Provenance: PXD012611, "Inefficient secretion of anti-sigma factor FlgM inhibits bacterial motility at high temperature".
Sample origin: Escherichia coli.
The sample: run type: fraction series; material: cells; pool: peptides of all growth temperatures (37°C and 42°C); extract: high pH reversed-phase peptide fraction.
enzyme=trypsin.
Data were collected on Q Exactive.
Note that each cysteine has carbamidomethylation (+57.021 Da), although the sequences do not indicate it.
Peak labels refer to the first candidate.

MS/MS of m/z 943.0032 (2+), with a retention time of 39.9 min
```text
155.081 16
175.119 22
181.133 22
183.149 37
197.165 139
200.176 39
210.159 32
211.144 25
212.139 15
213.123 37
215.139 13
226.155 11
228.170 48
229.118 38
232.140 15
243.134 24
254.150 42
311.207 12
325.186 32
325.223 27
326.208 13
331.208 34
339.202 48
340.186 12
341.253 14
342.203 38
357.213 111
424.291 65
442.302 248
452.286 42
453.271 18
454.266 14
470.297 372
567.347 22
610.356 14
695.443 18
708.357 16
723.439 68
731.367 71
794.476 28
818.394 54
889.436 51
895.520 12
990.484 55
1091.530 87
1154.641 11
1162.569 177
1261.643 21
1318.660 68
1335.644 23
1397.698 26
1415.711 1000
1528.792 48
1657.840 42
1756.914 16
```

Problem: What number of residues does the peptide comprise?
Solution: Its length is 19 residues.

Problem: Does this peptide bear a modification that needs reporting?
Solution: No modification to report.

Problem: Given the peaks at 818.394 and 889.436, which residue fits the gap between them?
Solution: Delta = 71.042; match: alanine (A) (residue mass 71.037).

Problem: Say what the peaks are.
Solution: 175.119 -> y1 | 232.140 -> y2 | 331.208 -> y3 | 731.367 -> y7 | 818.394 -> y8 | 889.436 -> y9 | 990.484 -> y10 | 1091.530 -> y11 | 1162.569 -> y12 | 1261.643 -> y13 | 1318.660 -> y14 | 1415.711 -> y15 | 708.357 -> y15++ | 1528.792 -> y16 | 1657.840 -> y17 | 1756.914 -> y18 | 228.170 -> b2 | 357.213 -> b3 | 470.297 -> b4 | 567.347 -> b5 | 723.439 -> b7 | 794.476 -> b8 | 895.520 -> b9 | 1154.641 -> b12 | 1397.698 -> y15-H2O | 210.159 -> b2-H2O | 211.144 -> b2-NH3 | 339.202 -> b3-H2O | 340.186 -> b3-NH3 | 452.286 -> b4-H2O | 453.271 -> b4-NH3 | 200.176 -> a2 | 442.302 -> a4 | 695.443 -> a7 | 155.081 -> internal-PG | 215.139 -> internal-EI-CO | 229.118 -> internal-VE | 243.134 -> internal-EI | 254.150 -> internal-PGV | 325.186 -> internal-PGVA | 342.203 -> internal-VEI

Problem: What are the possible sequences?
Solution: KVEIPGVATTASPSSEVGR
How sure: near certain

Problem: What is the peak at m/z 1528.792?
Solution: The peak at m/z 1528.792 is the ion y16, which here means the last 16 residues (IPGVATTASPSSEVGR), charge 1+.